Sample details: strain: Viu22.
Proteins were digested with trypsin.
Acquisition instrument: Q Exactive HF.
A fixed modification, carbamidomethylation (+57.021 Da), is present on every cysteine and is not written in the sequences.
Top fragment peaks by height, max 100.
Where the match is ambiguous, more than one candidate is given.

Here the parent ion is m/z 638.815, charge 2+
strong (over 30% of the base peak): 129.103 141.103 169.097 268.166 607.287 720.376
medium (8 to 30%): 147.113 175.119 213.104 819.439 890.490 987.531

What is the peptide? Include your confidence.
{"SSDPAVLTEMAR": "99%"}

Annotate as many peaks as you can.
175.119 (y1); 607.287 (y5); 720.376 (y6); 819.439 (y7); 987.531 (y9); 141.103 (internal PA-CO); 169.097 (internal PA); 268.166 (internal PAV)

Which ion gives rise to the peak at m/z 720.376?
The peak at m/z 720.376 is y6: the last 6 residues (LTEMAR), charge 1+.

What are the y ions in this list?
y1, y5, y6, y7 and y9.

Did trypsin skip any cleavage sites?
Zero missed sites.